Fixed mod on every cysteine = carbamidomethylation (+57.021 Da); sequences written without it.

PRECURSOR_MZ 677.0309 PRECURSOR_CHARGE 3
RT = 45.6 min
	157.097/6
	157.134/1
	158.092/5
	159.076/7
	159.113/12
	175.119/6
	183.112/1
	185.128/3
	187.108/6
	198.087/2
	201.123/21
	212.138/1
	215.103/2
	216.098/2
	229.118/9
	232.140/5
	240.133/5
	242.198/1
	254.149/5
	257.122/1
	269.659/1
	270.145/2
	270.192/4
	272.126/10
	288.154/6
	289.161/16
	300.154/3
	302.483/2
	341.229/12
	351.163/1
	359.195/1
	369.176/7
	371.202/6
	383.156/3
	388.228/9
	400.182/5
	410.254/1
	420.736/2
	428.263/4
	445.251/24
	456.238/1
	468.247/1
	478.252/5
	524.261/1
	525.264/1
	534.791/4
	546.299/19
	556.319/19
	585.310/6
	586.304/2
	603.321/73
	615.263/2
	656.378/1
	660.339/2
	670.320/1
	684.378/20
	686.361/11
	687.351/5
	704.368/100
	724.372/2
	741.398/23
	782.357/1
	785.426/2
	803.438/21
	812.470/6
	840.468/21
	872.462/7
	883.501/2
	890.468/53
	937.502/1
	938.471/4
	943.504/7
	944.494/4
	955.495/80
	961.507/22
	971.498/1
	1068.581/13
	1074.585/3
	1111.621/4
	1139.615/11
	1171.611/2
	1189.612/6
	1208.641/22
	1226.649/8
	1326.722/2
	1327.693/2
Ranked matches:
- RLASQQGVDLASVTGTGVGGR, 0.99
Formula: C83H145N29O30; Calculated mass: 2028.0712 Da; Error: -0.2 ppm; Cleavages seen: 19 of 20; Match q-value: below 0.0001; Neutral mass: 2028.071 Da; Order not shown by the fragments: R1-L2
Assigned peaks: 157.10 = internal GV, 157.13 = internal LA-CO, 158.09 = y1-NH3, 159.08 = internal AS, 159.11 = internal SV-CO, 175.12 = y1, 183.11 = internal VT-H2O, 185.13 = internal LA, 187.11 = internal SV, 198.09 = internal SQ-H2O, 201.12 = internal VT, 215.10 = internal VD, 216.10 = internal SQ, 229.12 = internal DL, 232.14 = y2, 242.20 = a2, 257.12 = internal QQ, 269.66 = b5-H2O^2, 270.15 = internal SVT-H2O, 270.19 = b2, 272.13 = internal GVD, 288.15 = internal SVT, 289.16 = y3, 300.15 = internal DLA, 341.23 = b3, 371.20 = b7^2, 388.23 = y4, 400.18 = internal QGVD, 410.25 = b4-H2O, 420.74 = b8^2, 428.26 = b4, 445.25 = y5, 478.25 = b9^2, 534.79 = b10^2, 546.30 = y6, 556.32 = b5, 585.31 = y7-H2O, 603.32 = y7, 656.38 = a6, 684.38 = b6, 686.36 = y8-H2O, 704.37 = y8, 724.37 = b7-NH3, 741.40 = b7, 785.43 = y9-H2O, 803.44 = y9, 812.47 = a8, 840.47 = b8, 872.46 = y10-H2O, 890.47 = y10, 938.47 = b9-NH3, 943.50 = y11-H2O, 955.50 = b9, 961.51 = y11, 1068.58 = b10, 1074.59 = y12, 1111.62 = a11, 1139.62 = b11, 1171.61 = y13-H2O, 1189.61 = y13, 1208.64 = b12-H2O, 1226.65 = b12, 1327.69 = y15-H2O

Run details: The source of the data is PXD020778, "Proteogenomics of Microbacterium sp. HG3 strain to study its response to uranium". Source species: Microbacterium sp. Sample details: strain: HG3. The digestion used trypsin. Instrument used: Q Exactive HF.